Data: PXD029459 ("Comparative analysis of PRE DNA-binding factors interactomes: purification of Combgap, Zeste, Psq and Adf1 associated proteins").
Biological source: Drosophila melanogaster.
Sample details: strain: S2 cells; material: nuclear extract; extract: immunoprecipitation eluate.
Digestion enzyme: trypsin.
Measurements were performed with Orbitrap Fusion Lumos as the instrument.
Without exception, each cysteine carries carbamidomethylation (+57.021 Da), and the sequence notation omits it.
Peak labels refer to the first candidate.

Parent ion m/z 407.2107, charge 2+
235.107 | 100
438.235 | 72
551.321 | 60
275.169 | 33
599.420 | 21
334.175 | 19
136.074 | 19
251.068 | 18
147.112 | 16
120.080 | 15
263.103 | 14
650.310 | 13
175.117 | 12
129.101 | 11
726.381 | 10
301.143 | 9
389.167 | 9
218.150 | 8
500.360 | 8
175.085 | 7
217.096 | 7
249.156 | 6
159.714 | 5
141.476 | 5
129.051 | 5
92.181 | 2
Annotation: 147.112 (y1 +K) | 218.150 (y2 +A) | 275.169 (y3 +G) | 438.235 (y4 +Y) | 551.321 (y5 +I) | 263.103 (b2 +DF) | 129.101 (y1-H2O) | 235.107 (a2) | 334.175 (int(IYG)) | 120.080 (F immonium) | 136.074 (Y immonium)
Possible identities:
  DFIYGAK 0.99
PTMs: none
Matched intensity: 73%
Cleavages seen: 5 of 6
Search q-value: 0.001
Order taken from the database: D1-F2